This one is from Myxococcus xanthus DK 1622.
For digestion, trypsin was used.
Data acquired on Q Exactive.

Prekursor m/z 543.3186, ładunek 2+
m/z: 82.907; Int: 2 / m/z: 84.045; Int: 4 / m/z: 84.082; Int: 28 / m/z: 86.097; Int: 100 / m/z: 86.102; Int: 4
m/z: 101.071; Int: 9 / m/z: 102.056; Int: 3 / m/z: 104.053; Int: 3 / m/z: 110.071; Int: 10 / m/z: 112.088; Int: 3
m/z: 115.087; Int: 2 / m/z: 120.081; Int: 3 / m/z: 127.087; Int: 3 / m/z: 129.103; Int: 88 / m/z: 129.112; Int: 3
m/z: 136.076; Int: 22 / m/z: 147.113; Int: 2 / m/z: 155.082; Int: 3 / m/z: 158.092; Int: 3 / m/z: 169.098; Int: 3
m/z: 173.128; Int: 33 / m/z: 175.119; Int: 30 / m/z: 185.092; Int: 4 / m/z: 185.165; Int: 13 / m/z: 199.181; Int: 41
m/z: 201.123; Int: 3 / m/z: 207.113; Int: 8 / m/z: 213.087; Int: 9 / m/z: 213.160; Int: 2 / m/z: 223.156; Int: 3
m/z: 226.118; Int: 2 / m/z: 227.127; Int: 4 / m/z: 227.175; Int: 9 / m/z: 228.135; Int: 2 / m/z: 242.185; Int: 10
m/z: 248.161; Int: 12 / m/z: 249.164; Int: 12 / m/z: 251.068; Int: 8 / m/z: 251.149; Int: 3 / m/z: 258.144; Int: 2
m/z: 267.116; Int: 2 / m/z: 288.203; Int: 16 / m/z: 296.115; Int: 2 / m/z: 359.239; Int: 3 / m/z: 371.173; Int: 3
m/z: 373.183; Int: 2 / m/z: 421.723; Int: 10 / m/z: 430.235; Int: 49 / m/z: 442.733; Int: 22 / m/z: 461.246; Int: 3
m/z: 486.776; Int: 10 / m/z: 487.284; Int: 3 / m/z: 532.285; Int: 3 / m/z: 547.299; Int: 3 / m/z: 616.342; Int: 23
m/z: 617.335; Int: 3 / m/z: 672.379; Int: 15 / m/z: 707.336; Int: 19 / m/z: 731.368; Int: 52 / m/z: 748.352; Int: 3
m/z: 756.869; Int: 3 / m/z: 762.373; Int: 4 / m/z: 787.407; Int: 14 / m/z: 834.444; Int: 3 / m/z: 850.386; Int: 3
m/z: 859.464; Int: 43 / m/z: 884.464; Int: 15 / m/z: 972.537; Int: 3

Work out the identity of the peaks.
y1 175.119
y2 288.203
y5 616.342
y6 731.368
y7 859.464
y7++ 430.235
y8++ 486.776
b2 227.175
y1-NH3 158.092
y7-NH3++ 421.723
a2 199.181
LK internal 242.185
imm. E-H2O 84.045
imm. K-NH3 84.082
imm. L/I 86.097
imm. Q 101.071
imm. E 102.056
imm. R-NH3 112.088
imm. R 129.112

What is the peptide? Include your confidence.
1. LLKDAQELR - almost certain

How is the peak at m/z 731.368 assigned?
That peak, m/z 731.368, is y6: the last 6 residues (DAQELR), charge 1+.